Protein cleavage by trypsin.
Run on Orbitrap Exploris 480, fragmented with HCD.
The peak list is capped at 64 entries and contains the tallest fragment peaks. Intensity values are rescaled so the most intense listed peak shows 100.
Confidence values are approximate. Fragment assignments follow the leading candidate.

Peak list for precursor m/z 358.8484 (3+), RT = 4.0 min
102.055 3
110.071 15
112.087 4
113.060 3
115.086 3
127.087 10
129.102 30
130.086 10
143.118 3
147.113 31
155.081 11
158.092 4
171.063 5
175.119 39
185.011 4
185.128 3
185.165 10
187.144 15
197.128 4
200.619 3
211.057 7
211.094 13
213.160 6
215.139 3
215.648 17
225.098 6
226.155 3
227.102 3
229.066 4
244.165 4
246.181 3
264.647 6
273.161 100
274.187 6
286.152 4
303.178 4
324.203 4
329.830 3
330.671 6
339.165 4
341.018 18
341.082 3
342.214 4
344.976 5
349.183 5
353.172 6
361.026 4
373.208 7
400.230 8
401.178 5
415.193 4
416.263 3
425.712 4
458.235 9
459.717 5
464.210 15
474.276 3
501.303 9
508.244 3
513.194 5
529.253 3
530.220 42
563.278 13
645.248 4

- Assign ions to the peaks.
  102.06: imm E; 112.09: imm R-17; 158.09: y1-17; 175.12: y1; 215.65: y3(2+); 264.65: y4-17(2+); 273.16: y4(2+); 274.19: y2; 286.15: b2; 330.67: y5(2+); 353.17: parent-17(3+); 401.18: b6(2+); 415.19: b3; 459.72: y7(2+); 513.19: b4-17; 530.22: b4; 645.25: b5

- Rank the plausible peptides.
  {"REEDDRVR": "almost certain"}

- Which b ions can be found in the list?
  b2, b3, b4, b5 and b6.